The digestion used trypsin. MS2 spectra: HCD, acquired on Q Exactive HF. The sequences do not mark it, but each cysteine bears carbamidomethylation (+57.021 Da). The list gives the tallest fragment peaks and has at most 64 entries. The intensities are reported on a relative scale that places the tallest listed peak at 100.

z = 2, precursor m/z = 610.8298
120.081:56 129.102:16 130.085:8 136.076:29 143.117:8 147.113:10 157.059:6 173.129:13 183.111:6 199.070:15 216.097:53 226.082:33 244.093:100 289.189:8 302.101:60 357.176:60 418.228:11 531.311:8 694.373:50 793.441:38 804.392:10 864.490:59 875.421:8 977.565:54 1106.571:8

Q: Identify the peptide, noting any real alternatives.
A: NELAVYIEAAK
Confidence in the match: very high, 99%

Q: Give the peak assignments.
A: y1 = 147.113; y3 = 289.189; y4 = 418.228; y5 = 531.311; y6 = 694.373; y7 = 793.441; y8 = 864.490; y9 = 977.565; b2 = 244.093; b3 = 357.176; y1-H2O = 129.102; y1-NH3 = 130.085; b2-H2O = 226.082; a2 = 216.097; Y immonium = 136.076